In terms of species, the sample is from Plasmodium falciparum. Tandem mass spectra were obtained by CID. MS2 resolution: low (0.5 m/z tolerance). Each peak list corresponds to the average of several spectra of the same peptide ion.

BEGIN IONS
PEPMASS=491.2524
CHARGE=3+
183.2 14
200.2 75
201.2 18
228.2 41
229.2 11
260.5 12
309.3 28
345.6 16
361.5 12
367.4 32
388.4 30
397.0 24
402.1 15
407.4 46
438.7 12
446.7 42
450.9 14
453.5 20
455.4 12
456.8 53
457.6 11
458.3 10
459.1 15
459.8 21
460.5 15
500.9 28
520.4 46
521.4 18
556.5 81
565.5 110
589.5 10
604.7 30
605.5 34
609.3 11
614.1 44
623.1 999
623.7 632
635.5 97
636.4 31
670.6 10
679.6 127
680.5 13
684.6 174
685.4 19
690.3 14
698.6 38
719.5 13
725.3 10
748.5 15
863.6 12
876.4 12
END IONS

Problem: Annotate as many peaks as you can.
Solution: 407.4 y3 +FLK | 520.4 y4 +I | 635.5 y5 +D | 500.9 y8(2+) +HDI | 565.5 y9(2+) +E | 623.1 y10(2+) +D | 679.6 y11(2+) +L | 453.5 y11(3+) | 228.2 b2 +NL | 556.5 y9-H2O(2+) | 200.2 a2 | 521.4 y4 iso1 | 636.4 y5 iso1

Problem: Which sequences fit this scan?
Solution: NLDEHDIDIFLK
Match confidence: 99%

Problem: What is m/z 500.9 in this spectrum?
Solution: The peak at m/z 500.9 is the ion y8(2+), which here means the last 8 residues (HDIDIFLK), charge 2+.

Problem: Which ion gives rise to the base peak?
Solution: It is y10(2+) at m/z 623.1: the last 10 residues (DEHDIDIFLK), charge 2+.

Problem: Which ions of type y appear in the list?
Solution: y3, y4, y5, y8, y9, y10 and y11.

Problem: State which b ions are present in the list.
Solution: b2.